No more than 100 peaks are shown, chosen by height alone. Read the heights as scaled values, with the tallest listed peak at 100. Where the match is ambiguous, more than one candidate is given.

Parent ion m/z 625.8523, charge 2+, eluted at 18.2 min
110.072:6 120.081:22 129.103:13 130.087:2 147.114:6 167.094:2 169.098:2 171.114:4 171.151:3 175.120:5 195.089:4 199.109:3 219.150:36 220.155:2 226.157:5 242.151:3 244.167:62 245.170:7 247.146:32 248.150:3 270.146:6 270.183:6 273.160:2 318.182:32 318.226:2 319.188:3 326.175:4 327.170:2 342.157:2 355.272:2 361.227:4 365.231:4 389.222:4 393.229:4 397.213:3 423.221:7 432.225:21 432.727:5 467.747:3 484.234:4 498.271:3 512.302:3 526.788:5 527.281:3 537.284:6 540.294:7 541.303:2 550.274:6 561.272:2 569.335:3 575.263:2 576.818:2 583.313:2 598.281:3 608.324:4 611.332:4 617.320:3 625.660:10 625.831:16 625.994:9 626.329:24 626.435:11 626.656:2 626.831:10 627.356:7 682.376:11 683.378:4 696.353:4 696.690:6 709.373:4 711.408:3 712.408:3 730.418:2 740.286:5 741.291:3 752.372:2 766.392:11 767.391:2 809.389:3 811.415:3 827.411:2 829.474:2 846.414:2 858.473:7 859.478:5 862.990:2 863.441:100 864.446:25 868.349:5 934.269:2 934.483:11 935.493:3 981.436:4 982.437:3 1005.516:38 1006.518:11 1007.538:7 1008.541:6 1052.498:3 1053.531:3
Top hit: VVGHFAAPLDPK
Est. probability: 99%
Could also be: none in contention
Error: +6.5 ppm; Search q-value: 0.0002; Observed mass: 1249.690 Da; Order taken from the database: P8-D10
Peak identities:
- y1, 147.11
- y2, 244.17
- y5, 569.34
- y7, 711.41
- y8, 858.47
- y9++, 498.27
- y10++, 526.79
- b4, 393.23
- b5, 540.29
- b6, 611.33
- b7, 682.38
- b10, 1007.54
- y1-H2O, 129.10
- y1-NH3, 130.09
- y2-H2O, 226.16
- a2, 171.15
- a4, 365.23
- a5, 512.30
- int PLD, 326.18
- int GHF, 342.16
- int APLD, 397.21
- immonium H, 110.07
- immonium F, 120.08
- y2 isotope, 245.17
- b7 isotope, 683.38
- y8 isotope, 859.48
- b10 isotope, 1008.54

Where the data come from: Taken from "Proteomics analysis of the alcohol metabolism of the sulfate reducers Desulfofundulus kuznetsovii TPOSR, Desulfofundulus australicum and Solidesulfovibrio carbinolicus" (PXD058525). Mid-exponential cells pelleted, sonicated, reduced (DTT), urea-denatured, acrylamide-alkylated, protein aggregation capture on magnetic beads, on-bead trypsin digestion, C8 cleanup; label-free nLC-MS/MS on Orbitrap Exploris 480. Recorded for this sample: material: cells; genotype: wild type; treatment: electron donor: ethanol; dose: 20 mM; medium: sulfate basal medium with cobalt and vitamin B12; time: mid-exponential phase. enzyme=trypsin. Peptides were fragmented with HCD and the spectra were recorded on Orbitrap Exploris 480.